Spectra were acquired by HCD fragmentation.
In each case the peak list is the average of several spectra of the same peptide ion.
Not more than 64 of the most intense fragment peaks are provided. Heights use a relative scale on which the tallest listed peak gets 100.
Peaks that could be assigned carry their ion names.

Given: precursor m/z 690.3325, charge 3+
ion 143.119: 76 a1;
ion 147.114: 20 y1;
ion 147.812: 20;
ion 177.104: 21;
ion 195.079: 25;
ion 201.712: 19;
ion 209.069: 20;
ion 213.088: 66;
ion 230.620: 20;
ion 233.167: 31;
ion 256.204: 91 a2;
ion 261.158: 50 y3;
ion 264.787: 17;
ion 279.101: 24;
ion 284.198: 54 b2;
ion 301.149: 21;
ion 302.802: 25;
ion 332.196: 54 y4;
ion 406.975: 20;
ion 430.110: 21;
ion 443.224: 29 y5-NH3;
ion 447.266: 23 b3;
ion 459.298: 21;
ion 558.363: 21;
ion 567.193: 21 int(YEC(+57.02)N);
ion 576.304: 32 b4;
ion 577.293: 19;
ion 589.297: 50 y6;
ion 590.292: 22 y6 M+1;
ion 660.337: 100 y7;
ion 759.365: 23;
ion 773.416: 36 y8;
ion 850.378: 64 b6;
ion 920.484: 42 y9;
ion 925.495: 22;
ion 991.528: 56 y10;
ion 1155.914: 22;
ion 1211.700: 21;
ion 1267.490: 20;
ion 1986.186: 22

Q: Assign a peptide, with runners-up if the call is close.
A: (+57.02)-LLYEC(+57.02)NPMAFLAEQAGGK (confidence 0.99)

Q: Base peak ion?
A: m/z 660.337 is labelled y7, which refers to the last 7 residues (AEQAGGK), charge 1+.

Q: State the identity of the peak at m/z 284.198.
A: The ion b2 gives the peak at m/z 284.198; it corresponds to the first 2 residues (LL), charge 1+.

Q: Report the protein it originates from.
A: Fructose-1,6-bisphosphatase class 1 (fbp, P0A993), residues 272 to 289.

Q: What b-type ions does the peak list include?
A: b2, b3, b4 and b6.